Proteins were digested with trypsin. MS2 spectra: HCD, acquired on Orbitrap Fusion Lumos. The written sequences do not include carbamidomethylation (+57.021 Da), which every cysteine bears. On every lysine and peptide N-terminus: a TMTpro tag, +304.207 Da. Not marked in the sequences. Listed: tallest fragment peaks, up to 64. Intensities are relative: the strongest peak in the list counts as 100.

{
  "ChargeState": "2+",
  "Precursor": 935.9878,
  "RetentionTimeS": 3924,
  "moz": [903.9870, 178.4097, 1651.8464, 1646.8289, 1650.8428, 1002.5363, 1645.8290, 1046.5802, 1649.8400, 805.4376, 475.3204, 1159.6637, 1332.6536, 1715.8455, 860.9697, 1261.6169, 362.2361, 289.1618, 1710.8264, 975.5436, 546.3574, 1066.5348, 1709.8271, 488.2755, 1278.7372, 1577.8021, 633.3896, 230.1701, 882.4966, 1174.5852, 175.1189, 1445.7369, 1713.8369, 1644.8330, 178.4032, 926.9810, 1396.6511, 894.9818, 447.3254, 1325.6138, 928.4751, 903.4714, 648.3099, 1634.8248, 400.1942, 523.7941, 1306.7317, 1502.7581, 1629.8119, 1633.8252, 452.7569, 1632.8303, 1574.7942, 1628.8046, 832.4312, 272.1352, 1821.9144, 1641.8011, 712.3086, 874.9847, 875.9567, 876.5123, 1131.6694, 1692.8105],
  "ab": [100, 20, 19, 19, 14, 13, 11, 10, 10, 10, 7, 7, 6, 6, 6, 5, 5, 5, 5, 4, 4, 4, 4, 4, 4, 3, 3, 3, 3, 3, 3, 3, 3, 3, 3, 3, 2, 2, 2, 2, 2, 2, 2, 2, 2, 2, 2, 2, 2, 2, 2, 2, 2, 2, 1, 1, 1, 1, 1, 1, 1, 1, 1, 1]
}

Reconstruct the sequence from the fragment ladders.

Precursor at m/z 935.9878 and 2+, hence neutral mass 1869.961 Da.

Here is the y series, read from the C-terminus and starting from water plus a proton (19.018):
y1 175.1189: +156.1011 = R
y2 289.1618: +114.0429 = N
y(n) 712.3086: +423.1468 = a stretch that the mass alone does not identify
y(n) 1066.5348: +354.2262 = a stretch that the mass alone does not identify
y(n) 1325.6138: +259.0790 = a stretch that the mass alone does not identify
y(n) 1396.6511: +71.0373 = A
MH+ - last y ion: 474.32 = a gap that fits A + V, or G + L/I, after taking off the terminal +304.21 (order open)

b ladder as read from the N-terminus, with a proton (1.007) as the base:
b1 362.2361: +361.2288 = G with the terminal +304.21
b2 475.3204: +113.0843 = L/I
b3 546.3574: +71.0370 = A
b4 633.3896: +87.0322 = S
b6 805.4376: +172.0480 = a gap that fits D + G (order open)
b8 975.5436: +170.1060 = a gap that fits A + V, or G + L/I (order open)
b9 1046.5802: +71.0366 = A
b10 1159.6637: +113.0835 = L/I
b11 1306.7317: +147.0680 = F

Joining the ladders at b 1306.7317 and y 289.1618: 276.08 = a gap that fits E + M(+15.99) (order open)

Combined: GLAS<172.0480><170.1060>ALF<276.08>NR. These steps give only the mass of each gap. L is written for L/I.

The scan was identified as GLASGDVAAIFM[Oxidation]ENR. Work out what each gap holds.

- GD: calculated 172.048, observed 172.0480
- VA: calculated 170.106, observed 170.1060
- M[Oxidation]E: calculated 276.078, observed 276.08
Total: 1869.958 Da calculated, 1869.961 Da from the precursor.

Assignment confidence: very strong
Fragment ions: [(175.12, "y(1)"), (272.14, "y(2)-NH3"), (289.16, "y(2)"), (362.24, "b(1)"), (400.19, "y(3)-H2O"), (447.33, "a(2)"), (475.32, "b(2)"), (546.36, "b(3)"), (633.39, "b(4)"), (648.31, "y(5)-CH4SO"), (712.31, "y(5)"), (805.44, "b(6)"), (832.43, "y(7)-CH4SO"), (903.47, "y(8)-CH4SO"), (903.99, "parent-CH4SO(2+)"), (926.98, "parent-H2O(2+)"), (975.54, "b(8)"), (1002.54, "y(9)-CH4SO"), (1046.58, "b(9)"), (1066.53, "y(9)"), (1131.67, "a(10)"), (1159.66, "b(10)"), (1174.59, "y(11)-CH4SO"), (1261.62, "y(12)-CH4SO"), (1278.74, "a(11)"), (1306.73, "b(11)"), (1325.61, "y(12)"), (1332.65, "y(13)-CH4SO"), (1396.65, "y(13)"), (1445.74, "y(14)-CH4SO")]